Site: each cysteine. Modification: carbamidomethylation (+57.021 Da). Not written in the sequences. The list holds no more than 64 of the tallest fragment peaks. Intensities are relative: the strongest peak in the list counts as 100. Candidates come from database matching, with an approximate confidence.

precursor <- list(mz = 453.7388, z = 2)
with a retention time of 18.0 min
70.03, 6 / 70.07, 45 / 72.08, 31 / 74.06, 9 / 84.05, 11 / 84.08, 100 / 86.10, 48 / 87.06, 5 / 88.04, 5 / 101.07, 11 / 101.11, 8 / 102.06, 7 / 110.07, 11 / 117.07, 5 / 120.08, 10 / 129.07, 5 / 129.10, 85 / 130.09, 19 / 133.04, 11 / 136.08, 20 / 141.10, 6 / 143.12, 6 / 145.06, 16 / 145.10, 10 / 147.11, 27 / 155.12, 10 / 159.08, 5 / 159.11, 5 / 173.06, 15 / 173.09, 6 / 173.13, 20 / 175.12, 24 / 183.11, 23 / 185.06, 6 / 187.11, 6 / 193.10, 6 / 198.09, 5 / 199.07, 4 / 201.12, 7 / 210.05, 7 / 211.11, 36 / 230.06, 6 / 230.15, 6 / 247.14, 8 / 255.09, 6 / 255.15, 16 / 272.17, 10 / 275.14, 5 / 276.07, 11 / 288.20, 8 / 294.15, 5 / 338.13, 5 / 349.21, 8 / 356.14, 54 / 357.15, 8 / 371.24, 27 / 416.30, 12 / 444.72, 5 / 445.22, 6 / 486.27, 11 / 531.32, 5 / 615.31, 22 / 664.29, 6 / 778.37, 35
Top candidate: KYEDVPR [0.99]
Monoisotopic mass: 905.4607 Da
Error: +2.6 ppm
Intensity explained: 39%
Backbone bonds with an ion: 6 of 6
Protein match: Sulfatase domain-containing protein (CELE_Y41E3.1, O62436)
Location: 370-376
Measured neutral mass: 905.463 Da
Order taken from the database: none
Marked peaks:
70.03, 6 "?" / 70.07, 45 "immonium P" / 72.08, 31 "immonium V" / 74.06, 9 "?" / 84.05, 11 "immonium E-H2O" / 84.08, 100 "immonium K-NH3" / 86.10, 48 "?" / 87.06, 5 "?" / 88.04, 5 "immonium D" / 101.07, 11 "?" / 101.11, 8 "a1" / 102.06, 7 "immonium E" / 110.07, 11 "?" / 117.07, 5 "?" / 120.08, 10 "?" / 129.07, 5 "?" / 129.10, 85 "?" / 130.09, 19 "?" / 133.04, 11 "?" / 136.08, 20 "immonium Y" / 141.10, 6 "?" / 143.12, 6 "?" / 145.06, 16 "?" / 145.10, 10 "?" / 147.11, 27 "?" / 155.12, 10 "?" / 159.08, 5 "?" / 159.11, 5 "?" / 173.06, 15 "?" / 173.09, 6 "?" / 173.13, 20 "?" / 175.12, 24 "y1" / 183.11, 23 "?" / 185.06, 6 "?" / 187.11, 6 "?" / 193.10, 6 "?" / 198.09, 5 "?" / 199.07, 4 "?" / 201.12, 7 "?" / 210.05, 7 "?" / 211.11, 36 "?" / 230.06, 6 "?" / 230.15, 6 "?" / 247.14, 8 "?" / 255.09, 6 "?" / 255.15, 16 "y2-NH3" / 272.17, 10 "y2" / 275.14, 5 "b2-NH3" / 276.07, 11 "?" / 288.20, 8 "?" / 294.15, 5 "?" / 338.13, 5 "?" / 349.21, 8 "?" / 356.14, 54 "?" / 357.15, 8 "?" / 371.24, 27 "y3" / 416.30, 12 "?" / 444.72, 5 "?" / 445.22, 6 "precursor-NH3²⁺" / 486.27, 11 "y4" / 531.32, 5 "?" / 615.31, 22 "y5" / 664.29, 6 "?" / 778.37, 35 "y6"

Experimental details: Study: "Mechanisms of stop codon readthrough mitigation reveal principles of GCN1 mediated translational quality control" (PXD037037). The study's record names Caenorhabditis elegans and Homo sapiens. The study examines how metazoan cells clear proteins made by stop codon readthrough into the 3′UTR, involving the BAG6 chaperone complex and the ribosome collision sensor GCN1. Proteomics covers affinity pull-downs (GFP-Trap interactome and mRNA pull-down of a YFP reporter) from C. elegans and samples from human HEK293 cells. The sample was digested using trypsin. Spectra were recorded on Q Exactive HF using HCD fragmentation.